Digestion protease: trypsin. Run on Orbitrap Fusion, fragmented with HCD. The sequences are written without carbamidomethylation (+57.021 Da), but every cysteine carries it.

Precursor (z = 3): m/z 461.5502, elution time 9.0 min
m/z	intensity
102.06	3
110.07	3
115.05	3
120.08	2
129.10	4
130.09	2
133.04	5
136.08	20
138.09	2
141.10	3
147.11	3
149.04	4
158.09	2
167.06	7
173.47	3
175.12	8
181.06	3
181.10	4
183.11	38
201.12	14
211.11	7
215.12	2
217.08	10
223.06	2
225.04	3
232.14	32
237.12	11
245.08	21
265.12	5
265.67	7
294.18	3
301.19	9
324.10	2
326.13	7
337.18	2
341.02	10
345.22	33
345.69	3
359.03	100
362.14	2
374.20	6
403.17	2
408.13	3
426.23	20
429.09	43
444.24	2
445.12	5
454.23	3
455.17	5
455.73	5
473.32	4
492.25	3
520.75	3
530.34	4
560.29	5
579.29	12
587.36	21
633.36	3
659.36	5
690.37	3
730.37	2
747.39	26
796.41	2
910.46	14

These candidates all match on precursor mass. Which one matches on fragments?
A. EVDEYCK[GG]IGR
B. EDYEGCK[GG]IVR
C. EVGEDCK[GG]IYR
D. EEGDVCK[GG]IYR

A: EVDEYCK[GG]IGR.

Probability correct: 99%
Marked peaks:
a1 102.06
C(cam) immonium 133.04
Y immonium 136.08
y1-NH3 158.09
y1 175.12
a2 201.12
b2-H2O 211.11
y2-NH3 215.12
y2 232.14
y4++ 294.18
b3-H2O 326.13
y3 345.22
y5++ 374.20
b4-H2O 455.17
y6++ 455.73
y4 587.36
y5-NH3 730.37
y5 747.39
y6 910.46